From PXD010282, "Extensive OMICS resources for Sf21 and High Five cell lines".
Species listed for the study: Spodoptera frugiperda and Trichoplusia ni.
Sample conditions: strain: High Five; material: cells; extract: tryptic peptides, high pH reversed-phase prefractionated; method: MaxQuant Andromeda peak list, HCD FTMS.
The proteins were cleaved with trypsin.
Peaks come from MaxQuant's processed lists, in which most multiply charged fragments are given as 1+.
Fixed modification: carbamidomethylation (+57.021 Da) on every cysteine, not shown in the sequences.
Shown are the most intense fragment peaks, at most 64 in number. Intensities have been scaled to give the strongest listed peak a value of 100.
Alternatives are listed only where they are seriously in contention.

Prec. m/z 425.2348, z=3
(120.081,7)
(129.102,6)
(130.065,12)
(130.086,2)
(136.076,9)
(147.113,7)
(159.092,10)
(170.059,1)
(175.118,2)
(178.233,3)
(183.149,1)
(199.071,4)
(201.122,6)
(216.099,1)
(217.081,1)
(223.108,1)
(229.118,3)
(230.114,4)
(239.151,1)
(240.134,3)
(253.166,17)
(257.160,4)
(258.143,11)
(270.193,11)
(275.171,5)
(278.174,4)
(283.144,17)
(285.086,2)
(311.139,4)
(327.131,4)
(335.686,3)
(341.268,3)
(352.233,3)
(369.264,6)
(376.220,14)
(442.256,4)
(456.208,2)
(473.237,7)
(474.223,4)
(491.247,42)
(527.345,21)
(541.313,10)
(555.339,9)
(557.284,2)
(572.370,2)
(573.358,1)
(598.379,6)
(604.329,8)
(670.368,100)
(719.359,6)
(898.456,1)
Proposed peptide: LRVWDIDTQK [almost certain, 99%]
Theoretical neutral mass: 1272.6826 Da
Explained intensity: 79%
Bond coverage: 8 of 9
Species: Trichoplusia ni
Measured neutral mass: 1272.683 Da
Residues whose order the peaks leave open: L1-R2
Peak identities:
(120.081,7) ?
(129.102,6) y(1)-H2O
(130.065,12) ?
(130.086,2) y(1)-NH3
(136.076,9) ?
(147.113,7) y(1)
(159.092,10) imm. W
(170.059,1) ?
(175.118,2) ?
(178.233,3) ?
(183.149,1) ?
(199.071,4) internal DT-H2O
(201.122,6) internal DI-CO
(216.099,1) ?
(217.081,1) internal DT
(223.108,1) ?
(229.118,3) internal DI
(230.114,4) internal TQ
(239.151,1) ?
(240.134,3) ?
(253.166,17) b(2)-NH3
(257.160,4) y(2)-H2O
(258.143,11) y(2)-NH3
(270.193,11) b(2)
(275.171,5) y(2)
(278.174,4) b(4)++
(283.144,17) ?
(285.086,2) ?
(311.139,4) ?
(327.131,4) ?
(335.686,3) b(5)++
(341.268,3) a(3)
(352.233,3) b(3)-NH3
(369.264,6) b(3)
(376.220,14) y(3)
(442.256,4) internal RVW
(456.208,2) ?
(473.237,7) y(4)-H2O
(474.223,4) y(4)-NH3
(491.247,42) y(4)
(527.345,21) a(4)
(541.313,10) ?
(555.339,9) b(4)
(557.284,2) internal RVWD
(572.370,2) ?
(573.358,1) ?
(598.379,6) ?
(604.329,8) y(5)
(670.368,100) b(5)
(719.359,6) y(6)
(898.456,1) ?